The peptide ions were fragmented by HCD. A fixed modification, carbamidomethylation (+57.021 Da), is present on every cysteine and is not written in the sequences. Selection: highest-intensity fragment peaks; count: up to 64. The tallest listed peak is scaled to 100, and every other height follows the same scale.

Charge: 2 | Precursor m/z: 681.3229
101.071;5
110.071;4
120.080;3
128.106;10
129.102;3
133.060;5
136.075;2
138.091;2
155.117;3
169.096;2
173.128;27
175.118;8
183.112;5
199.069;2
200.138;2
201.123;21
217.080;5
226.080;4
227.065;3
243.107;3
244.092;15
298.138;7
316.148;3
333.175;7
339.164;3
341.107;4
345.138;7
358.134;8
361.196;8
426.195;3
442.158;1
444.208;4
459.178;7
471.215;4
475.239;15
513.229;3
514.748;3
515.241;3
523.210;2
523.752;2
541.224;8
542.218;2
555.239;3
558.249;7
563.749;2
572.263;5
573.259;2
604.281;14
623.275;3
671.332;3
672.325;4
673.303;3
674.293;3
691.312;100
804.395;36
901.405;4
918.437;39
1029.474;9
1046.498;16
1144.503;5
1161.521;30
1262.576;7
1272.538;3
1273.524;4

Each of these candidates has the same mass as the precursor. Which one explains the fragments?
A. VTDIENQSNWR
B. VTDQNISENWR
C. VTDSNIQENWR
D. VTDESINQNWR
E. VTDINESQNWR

Option: B; peptide: VTDQNISENWR.

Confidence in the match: 99%
Marked peaks: {"175.118": "y1", "361.196": "y2", "475.239": "y3", "604.281": "y4", "691.312": "y5", "804.395": "y6", "918.437": "y7", "1046.498": "y8", "523.752": "y8^2", "1161.521": "y9", "1262.576": "y10", "201.123": "b2", "316.148": "b3", "444.208": "b4", "558.249": "b5", "671.332": "b6", "673.303": "y5-18", "901.405": "y7-17", "1029.474": "y8-17", "514.748": "y8-18^2", "515.241": "y8-17^2", "1144.503": "y9-17", "572.263": "y9-18^2", "623.275": "y10-17^2", "183.112": "b2-18", "298.138": "b3-18", "426.195": "b4-18", "541.224": "b5-17", "173.128": "a2", "199.069": "int. TD-18", "217.080": "int. TD", "243.107": "int. QN", "244.092": "int. DQ", "345.138": "int. TDQ", "358.134": "int. DQN", "459.178": "int. TDQN", "471.215": "int. DQNI", "101.071": "imm(Q)"}